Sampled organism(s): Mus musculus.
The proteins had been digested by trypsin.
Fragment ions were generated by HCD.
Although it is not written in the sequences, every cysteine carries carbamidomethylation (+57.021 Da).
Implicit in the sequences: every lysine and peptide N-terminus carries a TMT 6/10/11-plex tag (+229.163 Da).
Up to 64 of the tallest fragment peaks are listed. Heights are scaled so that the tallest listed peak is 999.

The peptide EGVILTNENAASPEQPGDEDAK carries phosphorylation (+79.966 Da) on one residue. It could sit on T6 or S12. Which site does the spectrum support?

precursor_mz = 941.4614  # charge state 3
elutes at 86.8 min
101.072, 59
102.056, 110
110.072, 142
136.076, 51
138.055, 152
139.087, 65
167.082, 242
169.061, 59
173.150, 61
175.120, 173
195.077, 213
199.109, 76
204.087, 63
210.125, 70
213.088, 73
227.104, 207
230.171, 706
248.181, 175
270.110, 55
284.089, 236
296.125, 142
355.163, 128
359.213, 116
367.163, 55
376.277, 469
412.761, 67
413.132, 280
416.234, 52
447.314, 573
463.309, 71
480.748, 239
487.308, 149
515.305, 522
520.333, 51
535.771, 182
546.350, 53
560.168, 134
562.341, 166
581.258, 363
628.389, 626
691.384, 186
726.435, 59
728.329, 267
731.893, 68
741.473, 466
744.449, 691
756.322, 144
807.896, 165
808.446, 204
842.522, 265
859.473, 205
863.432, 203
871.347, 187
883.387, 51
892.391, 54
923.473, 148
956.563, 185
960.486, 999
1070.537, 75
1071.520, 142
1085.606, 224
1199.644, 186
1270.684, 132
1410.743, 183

The modified site is S12, giving EGVILTNENAAS[Phospho]PEQPGDEDAK. A modification at S12 accounts for b6+ at 842.522, b8+ at 1085.606 and b9+ at 1199.644, whereas one at T6 does not.

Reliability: 99%
Peak assignments:
- 960.486: y7+
- 230.171: whole tag
- 628.389: b4+
- 447.314: y2+
- 515.305: b3+
- 376.277: y1+
- 741.473: b5+
- 842.522: b6+
- 480.748: y7++
- 1085.606: b8+
- 227.104: internal PE
- 863.432: y6+
- 1199.644: b9+
- 691.384: y4+
- 956.563: b7+
- 1410.743: b12-H3PO4+
- 535.771: y8-H2O++
- 562.341: y3+
- 487.308: a3+
- 1071.520: y8-NH3+
- 1270.684: b10+
- 355.163: internal PEQ
- 359.213: b1+
- 102.056: Imm-E
- 199.109: internal PE-CO
- 1070.537: y8-H2O+
- 101.072: Imm-Q
- 270.110: internal PGD
- 416.234: b2+